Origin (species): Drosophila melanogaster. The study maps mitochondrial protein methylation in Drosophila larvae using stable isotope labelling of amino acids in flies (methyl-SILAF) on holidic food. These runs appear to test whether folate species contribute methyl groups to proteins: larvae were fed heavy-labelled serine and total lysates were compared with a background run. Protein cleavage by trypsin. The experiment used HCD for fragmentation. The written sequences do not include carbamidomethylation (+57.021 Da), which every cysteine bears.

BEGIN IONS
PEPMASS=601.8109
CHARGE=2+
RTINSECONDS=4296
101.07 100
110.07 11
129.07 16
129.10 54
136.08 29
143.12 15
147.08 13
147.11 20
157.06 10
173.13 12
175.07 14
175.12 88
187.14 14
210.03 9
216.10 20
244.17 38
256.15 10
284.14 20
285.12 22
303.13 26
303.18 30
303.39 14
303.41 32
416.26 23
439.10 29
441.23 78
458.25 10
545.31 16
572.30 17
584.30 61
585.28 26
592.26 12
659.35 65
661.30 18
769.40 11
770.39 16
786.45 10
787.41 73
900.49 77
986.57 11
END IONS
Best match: SSQLQNELGAR 99%
Modifications: none
Formula: C48H83N17O19
Calculated mass: 1201.6051 Da
Precursor mass error: +1.8 ppm
Bonds covered: 8 of 10
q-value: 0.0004
Source protein: FAD-dependent oxidoreductase domain-containing protein 1 homolog (l(2)37Bb, Q9VJ10)
Precursor neutral mass: 1201.607 Da
Order not shown by the fragments: G9-A10
Identified fragments: imm Q (101.07), int(GA) (129.07), a(2) (147.08), b(2)-H2O (157.06), b(2) (175.07), y(1) (175.12), int(SQ) (216.10), b(3)-H2O (285.12), b(3) (303.13), y(3) (303.18), y(4) (416.26), y(5) (545.31), y(6) (659.35), y(7)-H2O (769.40), y(7)-NH3 (770.39), y(7) (787.41), y(8) (900.49)